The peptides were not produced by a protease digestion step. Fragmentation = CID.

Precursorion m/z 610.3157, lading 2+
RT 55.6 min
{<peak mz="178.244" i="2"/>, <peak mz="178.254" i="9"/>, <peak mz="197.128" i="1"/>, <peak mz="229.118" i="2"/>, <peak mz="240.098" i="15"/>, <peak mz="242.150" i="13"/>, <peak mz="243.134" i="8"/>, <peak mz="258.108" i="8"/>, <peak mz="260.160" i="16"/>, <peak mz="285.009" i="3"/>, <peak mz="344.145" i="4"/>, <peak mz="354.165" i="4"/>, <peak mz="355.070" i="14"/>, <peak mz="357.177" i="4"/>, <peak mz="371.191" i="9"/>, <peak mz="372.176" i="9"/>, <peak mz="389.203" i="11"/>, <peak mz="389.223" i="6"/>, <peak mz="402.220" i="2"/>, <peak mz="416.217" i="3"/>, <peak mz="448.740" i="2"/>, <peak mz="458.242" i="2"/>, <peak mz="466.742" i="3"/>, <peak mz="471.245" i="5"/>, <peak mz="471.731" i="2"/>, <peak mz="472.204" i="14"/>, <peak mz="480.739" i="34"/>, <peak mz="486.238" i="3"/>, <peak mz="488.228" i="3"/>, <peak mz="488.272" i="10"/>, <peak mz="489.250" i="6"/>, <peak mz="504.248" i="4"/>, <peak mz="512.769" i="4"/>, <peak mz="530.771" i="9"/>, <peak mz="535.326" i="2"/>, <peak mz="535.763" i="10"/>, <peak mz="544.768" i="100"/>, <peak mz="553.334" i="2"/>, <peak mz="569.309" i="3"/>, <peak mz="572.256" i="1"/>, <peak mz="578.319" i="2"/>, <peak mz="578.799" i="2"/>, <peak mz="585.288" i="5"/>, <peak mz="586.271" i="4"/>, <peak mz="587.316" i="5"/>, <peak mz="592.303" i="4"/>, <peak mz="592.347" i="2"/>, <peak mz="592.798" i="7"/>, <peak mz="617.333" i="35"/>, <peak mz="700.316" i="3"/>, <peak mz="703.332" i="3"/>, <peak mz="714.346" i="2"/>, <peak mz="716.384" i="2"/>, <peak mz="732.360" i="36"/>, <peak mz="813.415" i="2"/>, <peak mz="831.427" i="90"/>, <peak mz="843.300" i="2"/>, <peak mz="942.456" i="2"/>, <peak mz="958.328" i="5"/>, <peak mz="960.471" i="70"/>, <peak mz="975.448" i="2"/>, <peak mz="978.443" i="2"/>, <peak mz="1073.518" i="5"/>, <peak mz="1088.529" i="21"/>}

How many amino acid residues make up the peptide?
The peptide has 10 residues.

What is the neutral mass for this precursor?
It is 1218.617 Da, since (m/z − 1.00728) × 2 gives that value.

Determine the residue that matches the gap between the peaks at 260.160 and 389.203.
A residue mass of 129.043, that of glutamate (E), matches the observed gap of 129.043.

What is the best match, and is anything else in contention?
KLM(ox)DLDVEQL - firm, 99%

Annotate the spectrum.
260.160 -> y2 +QL, 389.203 -> y3 +E, 488.272 -> y4 +V, 716.384 -> y6 +LD, 978.443 -> y8 +M(ox)D, 389.223 -> b3 +KLM(ox), 504.248 -> b4 +D, 617.333 -> b5 +L, 732.360 -> b6 +D, 831.427 -> b7 +V, 416.217 -> b7^2+, 960.471 -> b8 +E, 480.739 -> b8^2+, 1088.529 -> b9 +Q, 544.768 -> b9^2+, 242.150 -> y2-H2O, 243.134 -> y2-NH3, 371.191 -> y3-H2O, 372.176 -> y3-NH3, 471.245 -> y4-NH3, 585.288 -> y5-H2O, 586.271 -> y5-NH3, 1073.518 -> y9-H2O, 486.238 -> b4-H2O, 553.334 -> b5-CH4SO, 714.346 -> b6-H2O, 813.415 -> b7-H2O, 942.456 -> b8-H2O, 471.731 -> b8-H2O^2+, 535.763 -> b9-H2O^2+, 578.319 -> precursor-CH4SO^2+, 229.118 -> internal DL, 240.098 -> internal EQ-H2O, 258.108 -> internal EQ, 344.145 -> internal DLD, 357.177 -> internal VEQ, 472.204 -> internal DVEQ

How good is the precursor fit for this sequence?
The theoretical m/z is 610.3156, which gives an error of +0.2 ppm.

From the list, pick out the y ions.
y2, y3, y4, y6 and y8.